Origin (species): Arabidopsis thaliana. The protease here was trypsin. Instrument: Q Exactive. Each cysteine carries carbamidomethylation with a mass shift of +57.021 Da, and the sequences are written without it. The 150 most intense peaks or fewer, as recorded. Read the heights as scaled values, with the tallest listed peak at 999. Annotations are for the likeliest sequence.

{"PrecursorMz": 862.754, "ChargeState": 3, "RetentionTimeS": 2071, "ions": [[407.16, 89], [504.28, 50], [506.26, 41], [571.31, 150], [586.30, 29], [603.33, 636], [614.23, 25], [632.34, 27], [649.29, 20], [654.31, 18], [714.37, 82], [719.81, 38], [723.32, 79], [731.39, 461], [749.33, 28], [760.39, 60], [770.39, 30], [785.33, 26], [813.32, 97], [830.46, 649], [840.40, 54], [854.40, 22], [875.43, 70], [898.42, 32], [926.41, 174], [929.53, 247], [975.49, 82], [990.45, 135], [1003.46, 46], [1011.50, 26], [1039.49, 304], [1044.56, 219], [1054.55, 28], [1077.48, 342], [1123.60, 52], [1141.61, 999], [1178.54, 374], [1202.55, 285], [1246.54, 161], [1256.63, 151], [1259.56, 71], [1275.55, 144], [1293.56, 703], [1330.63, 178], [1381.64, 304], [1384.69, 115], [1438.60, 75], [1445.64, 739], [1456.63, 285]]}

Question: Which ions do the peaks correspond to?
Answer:
y5+	603.33
y6+	731.39
y7+	830.46
y8+	929.53
y9+	1044.56
y10+	1141.61
y10++	571.31
y11+	1256.63
y13+	1384.69
b7+	813.32
b7++	407.16
b8+	926.41
b9+	1039.49
b10+	1202.55
b11+	1259.56
b12+	1330.63
b13+	1445.64
b13++	723.32
y5-NH3+	586.30
y6-NH3+	714.37
y10-H2O+	1123.60
b7-CH4SO+	749.33
b9-CH4SO+	975.49
b13-CH4SO+	1381.64
a7+	785.33
a8+	898.42
a9+	1011.50

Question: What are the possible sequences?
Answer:
- AQEEM(+15.99)AHLLYGADPDVVQPMTVR: 99%